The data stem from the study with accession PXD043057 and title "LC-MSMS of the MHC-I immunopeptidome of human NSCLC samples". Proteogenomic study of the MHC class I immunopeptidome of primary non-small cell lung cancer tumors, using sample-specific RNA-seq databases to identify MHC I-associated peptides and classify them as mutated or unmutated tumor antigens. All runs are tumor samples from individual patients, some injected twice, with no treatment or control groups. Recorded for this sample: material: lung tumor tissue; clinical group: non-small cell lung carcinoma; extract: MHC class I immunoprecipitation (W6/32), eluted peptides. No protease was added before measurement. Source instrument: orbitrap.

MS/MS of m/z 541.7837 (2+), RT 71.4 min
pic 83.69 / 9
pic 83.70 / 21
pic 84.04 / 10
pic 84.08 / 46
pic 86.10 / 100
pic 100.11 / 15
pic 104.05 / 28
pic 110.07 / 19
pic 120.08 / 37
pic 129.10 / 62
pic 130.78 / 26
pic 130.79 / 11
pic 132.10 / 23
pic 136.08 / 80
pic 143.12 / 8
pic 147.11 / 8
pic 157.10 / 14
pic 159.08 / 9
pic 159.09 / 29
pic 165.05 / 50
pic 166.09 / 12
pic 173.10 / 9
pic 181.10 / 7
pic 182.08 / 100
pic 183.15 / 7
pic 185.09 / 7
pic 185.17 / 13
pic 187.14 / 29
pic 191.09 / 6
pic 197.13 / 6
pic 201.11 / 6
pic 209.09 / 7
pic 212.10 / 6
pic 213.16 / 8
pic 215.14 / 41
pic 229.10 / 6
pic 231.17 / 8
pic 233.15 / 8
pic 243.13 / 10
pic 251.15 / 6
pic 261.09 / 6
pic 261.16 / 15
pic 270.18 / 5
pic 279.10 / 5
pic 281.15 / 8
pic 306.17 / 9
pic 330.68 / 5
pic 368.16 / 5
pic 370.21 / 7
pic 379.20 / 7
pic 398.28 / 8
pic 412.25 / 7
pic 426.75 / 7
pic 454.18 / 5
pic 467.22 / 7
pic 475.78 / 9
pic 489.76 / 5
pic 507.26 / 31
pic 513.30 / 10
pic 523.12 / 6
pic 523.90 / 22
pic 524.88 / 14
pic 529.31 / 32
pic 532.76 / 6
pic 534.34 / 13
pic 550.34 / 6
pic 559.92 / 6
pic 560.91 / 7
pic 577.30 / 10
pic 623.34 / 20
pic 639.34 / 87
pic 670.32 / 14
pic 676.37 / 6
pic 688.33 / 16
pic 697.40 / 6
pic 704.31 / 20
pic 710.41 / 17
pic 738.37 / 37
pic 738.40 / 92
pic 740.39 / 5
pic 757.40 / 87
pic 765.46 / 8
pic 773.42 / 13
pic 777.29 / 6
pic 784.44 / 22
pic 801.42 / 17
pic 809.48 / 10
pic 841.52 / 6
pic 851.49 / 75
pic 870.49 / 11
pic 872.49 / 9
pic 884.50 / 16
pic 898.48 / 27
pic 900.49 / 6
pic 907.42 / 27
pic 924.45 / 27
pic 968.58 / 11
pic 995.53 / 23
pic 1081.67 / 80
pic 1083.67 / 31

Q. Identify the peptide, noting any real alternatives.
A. SPNSYFRVL
How sure: firm

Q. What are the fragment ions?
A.
imm L/I 86.10
imm F 120.08
y1 132.10
imm Y 136.08
a2 157.10
b2 185.09
y2-H2O 213.16
y2 231.17
b4-H2O 368.16
y8-NH3^2 489.76
y4 534.34
y5 697.40
y6 784.44
y7 898.48
y8 995.53

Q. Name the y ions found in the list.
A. y1, y2, y4, y5, y6, y7 and y8.